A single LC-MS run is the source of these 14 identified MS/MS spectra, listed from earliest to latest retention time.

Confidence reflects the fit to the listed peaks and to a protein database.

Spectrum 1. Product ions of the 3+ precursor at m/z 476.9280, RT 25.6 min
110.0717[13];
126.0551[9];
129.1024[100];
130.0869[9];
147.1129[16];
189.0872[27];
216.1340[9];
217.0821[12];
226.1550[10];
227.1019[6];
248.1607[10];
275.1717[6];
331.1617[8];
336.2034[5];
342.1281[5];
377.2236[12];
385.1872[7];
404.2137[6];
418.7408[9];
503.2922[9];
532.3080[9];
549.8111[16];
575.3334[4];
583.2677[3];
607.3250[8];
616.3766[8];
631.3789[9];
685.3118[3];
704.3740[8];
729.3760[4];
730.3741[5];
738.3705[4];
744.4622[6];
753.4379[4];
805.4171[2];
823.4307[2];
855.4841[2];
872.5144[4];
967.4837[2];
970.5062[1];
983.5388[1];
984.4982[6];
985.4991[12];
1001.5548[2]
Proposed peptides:
#1 SKDPEQLVKEGAK (confidence 0.99)
Annotation: 129.1024 is y1-18; 130.0869 is y1-17; 147.1129 is y1; 216.1340 is b2; 275.1717 is y3; 331.1617 is b3; 342.1281 is int DPE; 404.2137 is y4; 532.3080 is y5; 549.8111 is y10^2+; 607.3250 is y11^2+; 631.3789 is y6; 685.3118 is b6; 744.4622 is y7; 872.5144 is y8; 1001.5548 is y9

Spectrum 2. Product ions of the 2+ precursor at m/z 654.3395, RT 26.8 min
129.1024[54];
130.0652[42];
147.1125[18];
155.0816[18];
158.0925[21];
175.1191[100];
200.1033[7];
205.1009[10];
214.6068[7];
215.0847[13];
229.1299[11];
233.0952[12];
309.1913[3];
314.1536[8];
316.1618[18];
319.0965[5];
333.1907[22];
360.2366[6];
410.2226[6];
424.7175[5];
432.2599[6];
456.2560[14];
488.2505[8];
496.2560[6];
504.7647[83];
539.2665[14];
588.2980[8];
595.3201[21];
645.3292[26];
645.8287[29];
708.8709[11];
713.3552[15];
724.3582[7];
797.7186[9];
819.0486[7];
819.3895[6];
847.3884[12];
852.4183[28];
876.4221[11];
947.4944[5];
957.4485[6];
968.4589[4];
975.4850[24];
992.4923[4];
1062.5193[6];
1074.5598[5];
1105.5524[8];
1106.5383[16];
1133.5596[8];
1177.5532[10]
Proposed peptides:
#1 IADRGAEYVSAR (confidence 0.99)
Annotation: 158.0925 is y1-17; 175.1191 is y1; 229.1299 is y2-17; 316.1618 is y3-17; 333.1907 is y3; 432.2599 is y4; 456.2560 is b4; 488.2505 is b9^2+; 496.2560 is b5-17; 504.7647 is y9^2+; 595.3201 is y5; 645.3292 is precursor-18^2+; 645.8287 is precursor-17^2+; 713.3552 is b7; 724.3582 is y6; 852.4183 is y8; 876.4221 is b8; 947.4944 is a9; 975.4850 is b9; 1062.5193 is b10; 1105.5524 is y10-18; 1106.5383 is y10-17; 1133.5596 is b11; 1177.5532 is y11-17

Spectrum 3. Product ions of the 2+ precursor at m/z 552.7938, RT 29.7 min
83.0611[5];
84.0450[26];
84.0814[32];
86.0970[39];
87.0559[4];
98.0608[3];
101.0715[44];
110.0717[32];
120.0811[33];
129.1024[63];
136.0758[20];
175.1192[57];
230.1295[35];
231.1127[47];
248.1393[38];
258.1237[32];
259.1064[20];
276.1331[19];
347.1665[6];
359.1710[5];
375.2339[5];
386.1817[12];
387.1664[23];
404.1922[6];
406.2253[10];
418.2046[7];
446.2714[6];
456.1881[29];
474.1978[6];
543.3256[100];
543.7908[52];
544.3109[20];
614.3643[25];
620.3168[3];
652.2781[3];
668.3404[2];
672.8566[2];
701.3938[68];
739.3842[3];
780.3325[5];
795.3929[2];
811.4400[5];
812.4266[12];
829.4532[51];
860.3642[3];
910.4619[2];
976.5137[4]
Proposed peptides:
#1 QFQSAPATVR (confidence 0.99)
Annotation: 84.0450 is imm Q-17; 101.0715 is a1; 120.0811 is imm F; 175.1192 is y1; 248.1393 is a2; 258.1237 is b2-18; 259.1064 is b2-17; 276.1331 is b2; 375.2339 is y3; 386.1817 is b3-18; 387.1664 is b3-17; 404.1922 is b3; 406.2253 is y8-18^2+; 446.2714 is y4; 474.1978 is b4-17; 543.3256 is y5; 543.7908 is precursor-18^2+; 614.3643 is y6; 701.3938 is y7; 811.4400 is y8-18; 812.4266 is y8-17; 829.4532 is y8; 976.5137 is y9

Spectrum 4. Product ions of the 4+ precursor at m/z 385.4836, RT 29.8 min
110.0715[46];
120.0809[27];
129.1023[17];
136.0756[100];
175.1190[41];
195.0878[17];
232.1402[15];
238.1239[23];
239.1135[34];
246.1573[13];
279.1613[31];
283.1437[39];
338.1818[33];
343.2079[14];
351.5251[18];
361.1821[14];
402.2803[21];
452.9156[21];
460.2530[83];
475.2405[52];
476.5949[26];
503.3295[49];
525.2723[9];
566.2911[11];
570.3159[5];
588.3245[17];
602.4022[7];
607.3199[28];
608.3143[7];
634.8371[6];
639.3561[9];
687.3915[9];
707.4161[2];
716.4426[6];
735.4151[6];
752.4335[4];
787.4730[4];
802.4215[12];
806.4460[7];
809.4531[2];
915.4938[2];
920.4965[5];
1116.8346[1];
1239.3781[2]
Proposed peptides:
#1 QGLSRPLANVTVRK (confidence 0.90)
Annotation: 129.1023 is y1-18; 402.2803 is y3; 460.2530 is b9-18^2+; 503.3295 is y4; 525.2723 is b5-17; 602.4022 is y5; 639.3561 is b6; 716.4426 is y6; 735.4151 is b7-17; 752.4335 is b7; 787.4730 is y7; 806.4460 is b8-17; 920.4965 is b9-17
Probable co-eluting peptide: THIDVIHYR/3 at m/z 385.21, with 175.1190 is y1; 239.1135 is b2; 338.1818 is y2; 475.2405 is y3; 566.2911 is b5; 588.3245 is y4; 687.3915 is y5; 802.4215 is y6

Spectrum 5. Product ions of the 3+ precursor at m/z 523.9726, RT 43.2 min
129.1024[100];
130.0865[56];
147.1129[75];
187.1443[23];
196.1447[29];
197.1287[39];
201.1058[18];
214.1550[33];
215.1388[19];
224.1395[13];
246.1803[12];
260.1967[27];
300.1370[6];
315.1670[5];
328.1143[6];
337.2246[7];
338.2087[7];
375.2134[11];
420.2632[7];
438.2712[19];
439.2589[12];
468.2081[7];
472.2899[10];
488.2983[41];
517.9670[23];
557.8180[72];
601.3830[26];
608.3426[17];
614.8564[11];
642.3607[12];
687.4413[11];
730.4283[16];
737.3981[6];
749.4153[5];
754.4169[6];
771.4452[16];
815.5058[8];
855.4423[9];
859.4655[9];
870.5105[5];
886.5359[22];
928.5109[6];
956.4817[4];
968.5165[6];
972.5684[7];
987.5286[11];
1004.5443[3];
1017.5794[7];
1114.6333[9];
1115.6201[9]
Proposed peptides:
#1 QILTPMAQKEAVIK (confidence 0.99)
Annotation: 129.1024 is y1-18; 130.0865 is y1-17; 147.1129 is y1; 187.1443 is int LT-28; 197.1287 is int LT-18; 214.1550 is a2; 215.1388 is int LT; 224.1395 is b2-18; 260.1967 is y2; 300.1370 is int PMA; 337.2246 is b3-18; 338.2087 is b3-17; 438.2712 is b4-18; 439.2589 is b4-17; 517.9670 is precursor-18^3+; 557.8180 is y10^2+; 608.3426 is y11^2+; 687.4413 is y6; 737.3981 is b7-18; 815.5058 is y7; 886.5359 is y8; 1017.5794 is y9; 1114.6333 is y10

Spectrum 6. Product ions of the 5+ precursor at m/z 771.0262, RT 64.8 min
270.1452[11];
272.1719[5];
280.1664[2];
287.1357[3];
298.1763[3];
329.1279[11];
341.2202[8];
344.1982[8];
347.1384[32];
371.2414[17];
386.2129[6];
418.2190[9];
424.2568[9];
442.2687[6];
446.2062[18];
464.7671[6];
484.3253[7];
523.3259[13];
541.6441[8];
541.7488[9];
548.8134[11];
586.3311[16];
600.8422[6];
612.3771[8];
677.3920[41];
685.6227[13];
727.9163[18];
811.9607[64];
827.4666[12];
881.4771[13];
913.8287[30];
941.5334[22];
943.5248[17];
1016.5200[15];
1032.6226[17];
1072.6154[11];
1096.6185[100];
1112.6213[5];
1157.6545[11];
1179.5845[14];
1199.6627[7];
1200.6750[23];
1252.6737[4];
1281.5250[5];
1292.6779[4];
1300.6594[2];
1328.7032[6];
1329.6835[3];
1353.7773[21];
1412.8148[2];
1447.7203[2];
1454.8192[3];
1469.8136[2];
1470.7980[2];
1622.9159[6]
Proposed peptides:
#1 VIQTVASQMAPGVPGHTVTILQPATPVTIGQHHLPVR (confidence 0.90)
Annotation: 270.1452 is int PAT; 280.1664 is int TPV-18; 287.1357 is int ASQ; 298.1763 is int TPV; 329.1279 is int SQM-18; 341.2202 is b3; 347.1384 is int SQM; 371.2414 is y3; 424.2568 is b4-18; 442.2687 is b4; 484.3253 is y4; 523.3259 is b5-18; 541.6441 is y15^3+; 612.3771 is b6; 677.3920 is y12^2+; 727.9163 is y13^2+; 811.9607 is y15^2+; 827.4666 is b8; 941.5334 is y27^3+; 943.5248 is y8; 1157.6545 is y10; 1353.7773 is y12; 1454.8192 is y13; 1622.9159 is y15

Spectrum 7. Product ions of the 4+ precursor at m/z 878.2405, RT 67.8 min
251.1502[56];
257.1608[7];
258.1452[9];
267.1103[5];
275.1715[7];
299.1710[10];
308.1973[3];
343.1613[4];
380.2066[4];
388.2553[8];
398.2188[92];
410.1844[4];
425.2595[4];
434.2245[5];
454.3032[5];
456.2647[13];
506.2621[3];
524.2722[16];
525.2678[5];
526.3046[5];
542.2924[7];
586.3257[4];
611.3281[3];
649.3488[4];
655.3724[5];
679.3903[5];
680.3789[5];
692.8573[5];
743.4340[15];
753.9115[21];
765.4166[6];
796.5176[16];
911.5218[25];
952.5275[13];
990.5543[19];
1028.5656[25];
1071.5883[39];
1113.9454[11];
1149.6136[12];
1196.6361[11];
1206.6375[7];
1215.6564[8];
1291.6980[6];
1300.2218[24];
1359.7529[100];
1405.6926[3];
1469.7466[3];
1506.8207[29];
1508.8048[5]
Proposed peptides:
#1 AVQKDLPRPSEVNETILRPLNVEPPLTDLQK (confidence 0.90)
Annotation: 257.1608 is y2-18; 258.1452 is y2-17; 275.1715 is y2; 299.1710 is b3; 308.1973 is int PPL; 343.1613 is int EVN; 388.2553 is y3; 456.2647 is y8^2+; 524.2722 is int PPLTD; 525.2678 is b5-17; 542.2924 is b5; 586.3257 is y5-18; 611.3281 is b11^2+; 655.3724 is b6; 911.5218 is y8; 952.5275 is y25^3+; 1028.5656 is y27^3+; 1113.9454 is y29^3+; 1291.6980 is b23-17^2+; 1300.2218 is b23^2+

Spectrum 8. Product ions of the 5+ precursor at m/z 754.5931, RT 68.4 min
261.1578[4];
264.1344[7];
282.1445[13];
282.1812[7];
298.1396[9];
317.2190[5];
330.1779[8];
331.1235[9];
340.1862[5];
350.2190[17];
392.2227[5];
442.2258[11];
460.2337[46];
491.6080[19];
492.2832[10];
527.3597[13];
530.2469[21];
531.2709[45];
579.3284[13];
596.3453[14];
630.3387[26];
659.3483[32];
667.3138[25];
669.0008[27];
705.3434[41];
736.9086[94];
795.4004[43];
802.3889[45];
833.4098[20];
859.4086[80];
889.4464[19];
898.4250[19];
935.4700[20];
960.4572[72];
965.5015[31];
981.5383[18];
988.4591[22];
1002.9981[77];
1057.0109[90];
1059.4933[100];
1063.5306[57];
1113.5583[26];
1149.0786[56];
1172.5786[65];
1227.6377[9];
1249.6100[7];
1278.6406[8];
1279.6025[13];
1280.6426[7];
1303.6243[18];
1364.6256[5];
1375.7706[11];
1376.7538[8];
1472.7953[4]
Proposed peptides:
#1 (+42.01)-MEQDRTTHAEGTRLSPFLIAPPSPISHTEPLAVK (confidence 0.90)
Annotation: 264.1344 is int PPS-18; 282.1445 is int PPS; 282.1812 is int IAP; 317.2190 is y3; 340.1862 is int EPL; 491.6080 is y14^3+; 492.2832 is int PPSPI; 527.3597 is y5; 596.3453 is y11^2+; 667.3138 is b17^3+; 736.9086 is y14^2+; 981.5383 is y9; 1057.0109 is b18^2+; 1113.5583 is b19^2+; 1149.0786 is b20^2+; 1280.6426 is b23-18^2+; 1375.7706 is y13; 1472.7953 is y14

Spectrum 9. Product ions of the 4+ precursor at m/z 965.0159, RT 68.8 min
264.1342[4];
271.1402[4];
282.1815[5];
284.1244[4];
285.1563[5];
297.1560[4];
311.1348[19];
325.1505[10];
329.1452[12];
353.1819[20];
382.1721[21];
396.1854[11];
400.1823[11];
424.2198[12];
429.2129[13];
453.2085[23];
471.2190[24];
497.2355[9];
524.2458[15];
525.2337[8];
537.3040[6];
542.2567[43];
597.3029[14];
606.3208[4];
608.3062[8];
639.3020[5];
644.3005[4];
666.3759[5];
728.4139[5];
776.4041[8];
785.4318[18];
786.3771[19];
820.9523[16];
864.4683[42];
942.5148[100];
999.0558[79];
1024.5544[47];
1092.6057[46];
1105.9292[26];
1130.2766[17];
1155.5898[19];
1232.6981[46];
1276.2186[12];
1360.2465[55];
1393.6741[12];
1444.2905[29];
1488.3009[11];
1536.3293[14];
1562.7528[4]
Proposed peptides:
#1 EQAAAAPFPSPAPASPAISVIGVSAGGHTLSRPPPAQVPR (confidence 0.90)
Annotation: 271.1402 is int QAA; 282.1815 is int PAI; 285.1563 is int AAAA; 297.1560 is int PAQ; 311.1348 is b3-18; 329.1452 is b3; 353.1819 is int PSPA; 382.1721 is b4-18; 400.1823 is b4; 424.2198 is int PAPAS; 429.2129 is int PFPS; 453.2085 is b5-18; 471.2190 is b5; 524.2458 is b6-18; 525.2337 is b6-17; 537.3040 is int PASPAI; 542.2567 is b6; 597.3029 is int PFPSPA; 639.3020 is b7; 666.3759 is y20^3+; 728.4139 is y13^2+; 785.4318 is y15^2+; 786.3771 is b8; 820.9523 is y16^2+; 864.4683 is y17^2+; 942.5148 is y19^2+; 999.0558 is y20^2+; 1024.5544 is y32^3+; 1105.9292 is y34^3+; 1232.6981 is y25^2+; 1276.2186 is y26^2+; 1360.2465 is y28^2+; 1393.6741 is b15; 1444.2905 is y30^2+; 1536.3293 is y32^2+

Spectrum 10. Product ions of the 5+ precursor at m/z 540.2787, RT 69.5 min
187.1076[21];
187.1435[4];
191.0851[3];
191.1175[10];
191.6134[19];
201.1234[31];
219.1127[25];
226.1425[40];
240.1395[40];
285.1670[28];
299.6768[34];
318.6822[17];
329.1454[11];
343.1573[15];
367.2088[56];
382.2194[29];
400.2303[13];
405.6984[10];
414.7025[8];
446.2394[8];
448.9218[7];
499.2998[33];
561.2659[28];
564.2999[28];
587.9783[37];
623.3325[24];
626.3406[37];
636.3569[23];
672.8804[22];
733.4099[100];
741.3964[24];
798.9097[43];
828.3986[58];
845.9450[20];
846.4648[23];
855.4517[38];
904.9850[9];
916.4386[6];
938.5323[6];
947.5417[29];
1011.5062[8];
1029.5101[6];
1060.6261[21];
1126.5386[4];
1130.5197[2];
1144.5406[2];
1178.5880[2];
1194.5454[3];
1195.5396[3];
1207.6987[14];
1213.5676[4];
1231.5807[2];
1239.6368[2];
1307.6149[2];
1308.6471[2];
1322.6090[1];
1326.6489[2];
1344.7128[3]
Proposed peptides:
#1 FAVQDVNDVLDLEWDRHLEQKK (confidence 0.90)
Annotation: 191.1175 is a2; 219.1127 is b2; 446.2394 is b4; 561.2659 is b5; 741.3964 is y11^2+; 798.9097 is y12^2+; 855.4517 is y13^2+; 904.9850 is y14^2+

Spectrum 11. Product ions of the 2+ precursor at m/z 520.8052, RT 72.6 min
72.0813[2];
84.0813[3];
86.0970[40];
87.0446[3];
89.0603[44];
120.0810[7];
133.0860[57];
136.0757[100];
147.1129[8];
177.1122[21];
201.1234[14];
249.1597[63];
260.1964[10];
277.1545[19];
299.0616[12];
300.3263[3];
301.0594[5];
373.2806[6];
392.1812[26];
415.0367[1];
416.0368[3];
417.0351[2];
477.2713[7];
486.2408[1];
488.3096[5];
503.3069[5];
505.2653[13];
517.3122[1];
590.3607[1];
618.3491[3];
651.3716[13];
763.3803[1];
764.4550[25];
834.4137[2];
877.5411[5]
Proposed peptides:
#1 YLIYDIIK (confidence 0.99)
Annotation: 84.0813 is imm K-17; 86.0970 is imm L/I; 136.0757 is imm Y; 147.1129 is y1; 249.1597 is a2; 260.1964 is y2; 277.1545 is b2; 373.2806 is y3; 392.1812 is int IYD; 488.3096 is y4; 505.2653 is int LIYD; 651.3716 is y5; 764.4550 is y6; 877.5411 is y7

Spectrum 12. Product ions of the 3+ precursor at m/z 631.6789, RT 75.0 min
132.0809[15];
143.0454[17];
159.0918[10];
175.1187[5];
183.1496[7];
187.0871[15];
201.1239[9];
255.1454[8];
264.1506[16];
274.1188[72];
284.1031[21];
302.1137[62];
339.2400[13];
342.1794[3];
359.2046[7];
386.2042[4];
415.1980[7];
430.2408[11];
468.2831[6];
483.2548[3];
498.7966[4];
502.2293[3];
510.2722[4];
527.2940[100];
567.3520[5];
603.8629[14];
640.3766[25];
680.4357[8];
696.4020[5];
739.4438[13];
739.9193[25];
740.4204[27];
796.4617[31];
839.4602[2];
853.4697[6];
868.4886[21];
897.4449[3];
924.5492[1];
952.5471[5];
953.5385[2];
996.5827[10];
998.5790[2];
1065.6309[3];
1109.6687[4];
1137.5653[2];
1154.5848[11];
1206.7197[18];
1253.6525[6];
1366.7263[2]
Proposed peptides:
#1 DWLSGQPLKEVLPASPR (confidence 0.99)
Annotation: 159.0918 is imm W; 175.1187 is y1; 201.1239 is int LS; 255.1454 is y2-17; 264.1506 is y5^2+; 274.1188 is a2; 284.1031 is b2-18; 302.1137 is b2; 339.2400 is int PLK; 342.1794 is y3-17; 359.2046 is y3; 386.2042 is int LSGQ; 415.1980 is b3; 430.2408 is y4; 468.2831 is int PLKE; 498.7966 is y9^2+; 502.2293 is b4; 510.2722 is y5-17; 527.2940 is y5; 567.3520 is int PLKEV; 603.8629 is y11^2+; 640.3766 is y6; 680.4357 is int PLKEVL; 696.4020 is y13^2+; 739.4438 is y7; 739.9193 is y14^2+; 740.4204 is y14^2+ 13C; 796.4617 is y15^2+; 868.4886 is y8; 897.4449 is b8; 996.5827 is y9; 1109.6687 is y10; 1137.5653 is b10-17; 1154.5848 is b10; 1206.7197 is y11; 1253.6525 is b11; 1366.7263 is b12

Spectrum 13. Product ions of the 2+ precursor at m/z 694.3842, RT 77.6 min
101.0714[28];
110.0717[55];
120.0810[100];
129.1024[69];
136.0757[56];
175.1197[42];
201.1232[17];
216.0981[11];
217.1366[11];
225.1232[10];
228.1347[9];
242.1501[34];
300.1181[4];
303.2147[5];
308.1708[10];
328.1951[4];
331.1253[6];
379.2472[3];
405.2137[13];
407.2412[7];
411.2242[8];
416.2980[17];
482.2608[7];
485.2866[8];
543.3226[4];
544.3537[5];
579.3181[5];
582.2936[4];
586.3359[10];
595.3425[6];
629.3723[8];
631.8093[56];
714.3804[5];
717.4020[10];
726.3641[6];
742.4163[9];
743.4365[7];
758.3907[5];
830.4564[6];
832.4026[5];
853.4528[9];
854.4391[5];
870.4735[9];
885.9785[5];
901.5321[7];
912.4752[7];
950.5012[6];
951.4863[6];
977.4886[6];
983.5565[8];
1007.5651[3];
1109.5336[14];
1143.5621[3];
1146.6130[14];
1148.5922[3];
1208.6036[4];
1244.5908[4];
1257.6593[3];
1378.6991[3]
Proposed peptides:
#1 IQYLQFLAYTK (confidence 0.99)
Annotation: 101.0714 is imm Q; 120.0810 is imm F; 129.1024 is y1-18; 136.0757 is imm Y; 225.1232 is b2-17; 242.1501 is b2; 405.2137 is b3; 411.2242 is y3; 482.2608 is y4; 595.3425 is y5; 742.4163 is y6; 853.4528 is y7-17; 870.4735 is y7; 983.5565 is y8; 1146.6130 is y9; 1257.6593 is y10-17

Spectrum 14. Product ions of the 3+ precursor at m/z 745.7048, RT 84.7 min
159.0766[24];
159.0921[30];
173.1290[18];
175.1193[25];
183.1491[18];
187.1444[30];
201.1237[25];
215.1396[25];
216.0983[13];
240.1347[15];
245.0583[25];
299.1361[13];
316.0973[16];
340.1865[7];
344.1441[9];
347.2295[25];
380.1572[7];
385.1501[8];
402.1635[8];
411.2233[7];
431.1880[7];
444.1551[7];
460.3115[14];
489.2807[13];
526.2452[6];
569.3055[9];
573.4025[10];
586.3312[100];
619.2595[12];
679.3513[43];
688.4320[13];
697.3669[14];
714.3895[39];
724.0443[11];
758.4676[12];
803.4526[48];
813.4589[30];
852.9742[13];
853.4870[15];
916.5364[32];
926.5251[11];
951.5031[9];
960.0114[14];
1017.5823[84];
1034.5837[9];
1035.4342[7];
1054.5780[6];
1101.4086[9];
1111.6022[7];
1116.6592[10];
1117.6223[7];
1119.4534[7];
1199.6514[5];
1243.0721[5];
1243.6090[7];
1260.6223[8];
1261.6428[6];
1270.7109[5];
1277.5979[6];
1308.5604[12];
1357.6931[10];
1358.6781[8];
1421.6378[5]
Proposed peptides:
#1 SASANSAEAGGDTVTLDDILSLK (confidence 0.90)
Annotation: 159.0766 is b2; 299.1361 is b4-18; 344.1441 is int LDD; 347.2295 is y3; 402.1635 is int NSAE; 431.1880 is b5; 460.3115 is y4; 573.4025 is y5; 688.4320 is y6; 803.4526 is y7; 916.5364 is y8; 1017.5823 is y9; 1116.6592 is y10; 1119.4534 is b13

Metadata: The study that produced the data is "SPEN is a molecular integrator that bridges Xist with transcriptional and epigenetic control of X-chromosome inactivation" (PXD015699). Material from Mus musculus was analysed. Sample details: material: nuclear extract; extract: GFP-trap immunoprecipitate. The sample was digested using trypsin. Spectra were acquired by HCD fragmentation; the instrument was Q Exactive HF-X.